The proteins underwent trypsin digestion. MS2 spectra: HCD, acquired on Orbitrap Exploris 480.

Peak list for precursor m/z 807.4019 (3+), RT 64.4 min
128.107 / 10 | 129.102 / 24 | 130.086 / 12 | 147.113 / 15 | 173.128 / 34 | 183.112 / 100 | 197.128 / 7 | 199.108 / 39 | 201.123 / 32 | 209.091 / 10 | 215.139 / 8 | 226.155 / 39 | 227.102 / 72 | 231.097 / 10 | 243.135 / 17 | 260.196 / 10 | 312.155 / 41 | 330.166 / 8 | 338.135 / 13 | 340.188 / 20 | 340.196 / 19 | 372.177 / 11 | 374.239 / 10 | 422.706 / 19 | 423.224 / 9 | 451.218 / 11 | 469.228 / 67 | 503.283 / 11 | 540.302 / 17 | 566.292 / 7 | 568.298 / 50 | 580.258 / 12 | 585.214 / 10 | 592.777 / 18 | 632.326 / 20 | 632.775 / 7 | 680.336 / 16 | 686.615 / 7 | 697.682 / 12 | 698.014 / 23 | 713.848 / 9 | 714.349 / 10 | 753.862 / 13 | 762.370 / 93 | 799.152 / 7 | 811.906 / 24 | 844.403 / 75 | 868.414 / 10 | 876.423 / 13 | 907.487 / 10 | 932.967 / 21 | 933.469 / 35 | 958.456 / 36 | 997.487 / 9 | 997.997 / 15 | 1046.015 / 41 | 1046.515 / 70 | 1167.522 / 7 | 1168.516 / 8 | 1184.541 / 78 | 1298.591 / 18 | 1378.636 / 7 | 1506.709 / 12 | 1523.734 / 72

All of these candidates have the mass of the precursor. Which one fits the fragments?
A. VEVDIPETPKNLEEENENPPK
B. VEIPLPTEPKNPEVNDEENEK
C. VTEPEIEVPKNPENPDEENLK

C.

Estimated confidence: secure
Peak annotations: 129.102 is y1-H2O; 130.086 is y1-NH3; 147.113 is y1; 173.128 is a2; 183.112 is b2-H2O; 197.128 is int. VP; 199.108 is int. EP-CO; 201.123 is b2; 209.091 is int. EP-H2O; 215.139 is int. EI-CO; 226.155 is int. PK; 227.102 is int. EP; 231.097 is int. TE; 243.135 is int. EI; 260.196 is y2; 312.155 is b3-H2O; 330.166 is b3; 340.188 is int. PEI; 340.196 is int. PKN; 372.177 is int. EIE; 374.239 is y3; 422.706 is y7 2+; 469.228 is int. EPEI; 503.283 is y4; 566.292 is int. PKNPE; 568.298 is int. PEIEV; 585.214 is int. PDEEN; 592.777 is y10 2+; 632.326 is y5; 680.336 is int. PKNPEN; 697.682 is y18 3+; 698.014 is y18 3+ M+1; 713.848 is y12 2+; 714.349 is y12 2+ M+1; 753.862 is y13-NH3 2+; 762.370 is y13 2+; 811.906 is y14 2+; 844.403 is y7; 876.423 is y15 2+; 932.967 is y16 2+; 933.469 is y16 2+ M+1; 958.456 is y8; 997.487 is y17 2+; 997.997 is y17 2+ M+1; 1046.015 is y18 2+; 1046.515 is y18 2+ M+1; 1167.522 is y10-NH3; 1168.516 is y10-NH3 M+1; 1184.541 is y10; 1298.591 is y11; 1506.709 is y13-NH3; 1523.734 is y13